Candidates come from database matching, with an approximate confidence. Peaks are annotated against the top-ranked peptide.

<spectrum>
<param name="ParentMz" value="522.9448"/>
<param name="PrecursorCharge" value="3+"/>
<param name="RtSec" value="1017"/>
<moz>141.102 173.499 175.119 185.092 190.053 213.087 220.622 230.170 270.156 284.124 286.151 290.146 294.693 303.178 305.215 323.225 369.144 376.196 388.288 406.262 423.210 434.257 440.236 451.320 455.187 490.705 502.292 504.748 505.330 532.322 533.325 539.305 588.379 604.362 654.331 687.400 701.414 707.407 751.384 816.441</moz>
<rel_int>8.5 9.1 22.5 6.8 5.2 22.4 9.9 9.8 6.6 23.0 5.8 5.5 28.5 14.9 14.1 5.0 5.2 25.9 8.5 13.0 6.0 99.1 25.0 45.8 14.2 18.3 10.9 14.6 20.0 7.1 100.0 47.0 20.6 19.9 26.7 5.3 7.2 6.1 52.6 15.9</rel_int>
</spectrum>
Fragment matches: y1+ 175.119, internal DP-CO 185.092, internal DP 213.087, y3++ 220.622, y4++ 270.156, internal PAD 284.124, y2-NH3+ 286.151, y2+ 303.178, intact tag 305.215, y6++ 376.196, a1+ 406.262, y3-NH3+ 423.210, b1+ 434.257, y3+ 440.236, a2+ 505.330, b2+ 533.325, y4+ 539.305, y5+ 654.331, b4+ 701.414, y6+ 751.384, b5+ 816.441
Best hit: [TMTpro]-EVPADPDVHQR (confidence 99%)
Molecular formula: C61[13C]7H108N18[15N]2O22; Error: +0.2 ppm; Precursor neutral mass: 1565.813 Da; Residues the ladder does not order: P3-A4

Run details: Species sampled: Rattus norvegicus. Experimental condition: material: whole brain. Proteins were digested with trypsin. Which instrument and fragmentation? Orbitrap Fusion and HCD.